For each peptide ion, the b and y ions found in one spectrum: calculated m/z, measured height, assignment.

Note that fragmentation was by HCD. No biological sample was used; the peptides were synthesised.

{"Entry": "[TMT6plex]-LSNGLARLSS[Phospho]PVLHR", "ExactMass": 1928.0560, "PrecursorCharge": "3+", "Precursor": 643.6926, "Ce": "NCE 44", "mz_values": [175.119, 311.195, 312.178, 343.254, 425.262, 430.286, 471.290, 524.330, 527.832, 544.329, 571.348, 601.351, 621.383, 714.435, 785.472], "intensity_values": [10000, 100, 1500, 2600, 1400, 1000, 2200, 300, 200, 800, 800, 4500, 3701, 1700, 800], "ann": ["y1", "y5^2+", "y2", "b1", "y3", "b2", "b7^2+", "y4", "b8^2+", "b3", "b9^2+", "b4", "y5", "b5", "b6"]}

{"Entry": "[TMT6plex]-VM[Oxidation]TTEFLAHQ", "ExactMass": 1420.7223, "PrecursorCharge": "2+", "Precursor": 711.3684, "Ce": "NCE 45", "mz_values": [147.076, 284.135, 329.239, 355.172, 468.257, 476.274, 577.322, 678.369, 807.412, 845.415, 954.480, 1067.564], "intensity_values": [4900, 10000, 9199, 1400, 200, 1500, 800, 900, 3799, 200, 1500, 200], "ann": ["y1", "y2", "b1", "y3", "y4", "b2", "b3", "b4", "b5", "y7", "b6", "b7"]}

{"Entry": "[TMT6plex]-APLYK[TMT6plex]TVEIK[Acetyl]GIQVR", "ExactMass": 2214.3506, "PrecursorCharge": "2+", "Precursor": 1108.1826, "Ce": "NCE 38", "mz_values": [175.119, 274.187, 301.207, 398.260, 402.246, 511.344, 572.352, 616.394, 674.407, 680.916, 737.458, 742.457, 822.510, 851.021, 853.014, 855.541, 958.083, 971.593, 984.584, 1031.665, 1083.652, 1132.713, 1184.700, 1360.824], "intensity_values": [3401, 800, 10000, 1200, 500, 2000, 1100, 600, 1100, 2200, 700, 1300, 900, 1400, 1300, 3201, 7798, 1000, 1300, 1000, 1000, 900, 2700, 900], "ann": ["y1", "y2", "b1", "b2", "y3", "b3", "y5", "b7^2+", "b4", "b8^2+", "b9^2+", "y6", "b10^2+", "b11^2+", "y12^2+", "y7", "y14^2+", "b13^2+", "y8", "b5", "y9", "b6", "y10", "b8"]}